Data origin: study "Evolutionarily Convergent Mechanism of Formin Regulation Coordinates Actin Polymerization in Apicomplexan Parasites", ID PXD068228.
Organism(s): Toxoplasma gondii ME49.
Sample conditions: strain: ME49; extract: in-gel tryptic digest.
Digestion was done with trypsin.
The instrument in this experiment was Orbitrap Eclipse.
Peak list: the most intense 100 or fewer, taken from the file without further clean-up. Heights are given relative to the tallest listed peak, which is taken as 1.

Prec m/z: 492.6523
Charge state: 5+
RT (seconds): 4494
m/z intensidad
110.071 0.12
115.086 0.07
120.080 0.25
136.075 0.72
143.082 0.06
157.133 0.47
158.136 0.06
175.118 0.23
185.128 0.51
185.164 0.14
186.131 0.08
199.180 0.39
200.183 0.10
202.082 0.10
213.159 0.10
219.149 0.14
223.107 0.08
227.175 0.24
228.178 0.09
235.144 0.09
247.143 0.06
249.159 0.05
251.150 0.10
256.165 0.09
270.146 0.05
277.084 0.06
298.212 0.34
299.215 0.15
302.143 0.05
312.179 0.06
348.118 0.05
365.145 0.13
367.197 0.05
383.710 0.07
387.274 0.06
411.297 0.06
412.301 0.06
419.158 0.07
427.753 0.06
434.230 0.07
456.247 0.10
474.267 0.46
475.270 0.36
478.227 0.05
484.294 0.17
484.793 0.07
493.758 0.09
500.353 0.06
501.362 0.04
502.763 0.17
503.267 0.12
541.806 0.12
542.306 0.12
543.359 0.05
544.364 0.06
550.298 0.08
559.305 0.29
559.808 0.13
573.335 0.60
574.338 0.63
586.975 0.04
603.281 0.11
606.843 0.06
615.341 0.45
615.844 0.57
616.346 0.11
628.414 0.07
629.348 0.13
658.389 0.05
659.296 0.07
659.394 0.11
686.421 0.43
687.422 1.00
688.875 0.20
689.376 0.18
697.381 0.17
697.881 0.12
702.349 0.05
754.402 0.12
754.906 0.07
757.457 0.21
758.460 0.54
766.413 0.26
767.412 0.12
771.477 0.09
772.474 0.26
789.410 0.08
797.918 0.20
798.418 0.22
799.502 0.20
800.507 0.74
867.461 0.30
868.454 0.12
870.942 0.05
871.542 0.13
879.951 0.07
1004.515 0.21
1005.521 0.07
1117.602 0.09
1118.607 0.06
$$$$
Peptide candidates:
  LAAAEM[Oxidation]VYSNYILHTHGFLHR - very strong
Calculated mass: 2458.2216 Da | Precursor error: +1.4 ppm | Matched intensity: 42% | Bond coverage: 16 of 20 | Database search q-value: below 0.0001 | Protein: Serine/threonine-protein kinase WNG1 (ROP35, A0A7J6K7Y0) | Organism: Toxoplasma gondii | Order not fixed by the main ion series: L1-A2, A4-E5, G17-L19
Fragment assignments: [(136.075, "Imm-Y"), (615.844, "y10^2+"), (185.128, "b2"), (157.133, "a2"), (867.461, "y7"), (559.305, "y9^2+"), (766.413, "y6"), (120.080, "Imm-F"), (175.118, "y1"), (798.418, "y13^2+ isotope"), (1004.515, "y8"), (688.875, "y11-NH3^2+"), (797.918, "y13^2+"), (689.376, "y11-NH3^2+ isotope"), (502.763, "y8^2+"), (697.381, "y11^2+"), (559.808, "y9^2+ isotope"), (629.348, "y5"), (365.145, "internal-YSN"), (767.412, "y6 isotope"), (754.402, "y12^2+"), (697.881, "y11^2+ isotope"), (503.267, "y8^2+ isotope"), (110.071, "Imm-H"), (616.346, "y10^2+ isotope"), (603.281, "b6"), (456.247, "b5"), (1117.602, "y9"), (256.165, "b3"), (550.298, "y9-H2O^2+"), (789.410, "y13-NH3^2+"), (186.131, "b2 isotope"), (434.230, "y7^2+"), (383.710, "y6^2+"), (754.906, "y12^2+ isotope"), (1005.521, "y8 isotope"), (419.158, "internal-AAEM[Oxidation]"), (158.136, "a2 isotope"), (606.843, "y10-H2O^2+"), (1118.607, "y9 isotope"), (312.179, "y2"), (702.349, "b7"), (870.942, "y14-NH3^2+"), (478.227, "internal-SNYI")]
Likely co-fragmented peptide: VLLDVGIVR/2 at m/z 492.32, with b2 213.159, y3 387.274, y5 543.359, y6 658.389, y7 771.477